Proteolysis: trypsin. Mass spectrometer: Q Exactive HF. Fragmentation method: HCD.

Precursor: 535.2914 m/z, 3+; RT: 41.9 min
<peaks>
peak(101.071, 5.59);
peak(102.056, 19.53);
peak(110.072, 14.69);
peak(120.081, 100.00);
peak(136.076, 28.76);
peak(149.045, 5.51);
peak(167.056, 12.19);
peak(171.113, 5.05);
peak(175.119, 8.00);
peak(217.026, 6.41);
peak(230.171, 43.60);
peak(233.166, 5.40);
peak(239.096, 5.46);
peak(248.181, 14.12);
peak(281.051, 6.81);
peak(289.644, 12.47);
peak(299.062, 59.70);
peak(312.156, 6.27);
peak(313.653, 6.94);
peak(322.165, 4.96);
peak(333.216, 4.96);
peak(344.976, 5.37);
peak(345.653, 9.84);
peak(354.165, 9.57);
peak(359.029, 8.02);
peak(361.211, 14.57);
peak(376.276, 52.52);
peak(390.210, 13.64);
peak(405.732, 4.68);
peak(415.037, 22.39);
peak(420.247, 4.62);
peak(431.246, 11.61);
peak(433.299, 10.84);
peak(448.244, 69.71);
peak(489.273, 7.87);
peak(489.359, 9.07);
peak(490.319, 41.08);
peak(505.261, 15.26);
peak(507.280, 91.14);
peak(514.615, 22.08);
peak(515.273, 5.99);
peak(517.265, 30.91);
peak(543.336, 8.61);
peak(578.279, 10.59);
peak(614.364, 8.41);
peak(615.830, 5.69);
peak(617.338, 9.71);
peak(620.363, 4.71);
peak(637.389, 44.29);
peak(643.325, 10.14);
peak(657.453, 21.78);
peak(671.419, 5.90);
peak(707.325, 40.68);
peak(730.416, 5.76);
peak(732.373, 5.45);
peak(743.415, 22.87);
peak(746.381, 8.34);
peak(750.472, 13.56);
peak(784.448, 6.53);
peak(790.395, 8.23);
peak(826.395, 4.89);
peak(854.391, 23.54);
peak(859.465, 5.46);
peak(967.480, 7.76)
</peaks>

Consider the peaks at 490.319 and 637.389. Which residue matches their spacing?
A gap of 147.070 fits phenylalanine (F), residue mass 147.068.

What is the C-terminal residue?
Lysine, symbol K.

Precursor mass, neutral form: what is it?
Using (m/z − 1.00728) × 3, the mass is 1602.852 Da.

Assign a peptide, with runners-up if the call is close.
#1 [TMT6plex]-SNM[Oxidation]EFLFNK[TMT6plex] (confidence 0.99)

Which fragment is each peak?
m/z 102.056: imm E
m/z 120.081: imm F
m/z 230.171: whole tag
m/z 376.276: y1
m/z 431.246: b2
m/z 490.319: y2
m/z 578.279: b3
m/z 620.363: y3-NH3
m/z 637.389: y3
m/z 643.325: b4-CH4SO
m/z 707.325: b4
m/z 750.472: y4
m/z 790.395: b5-CH4SO
m/z 826.395: a5
m/z 854.391: b5
m/z 967.480: b6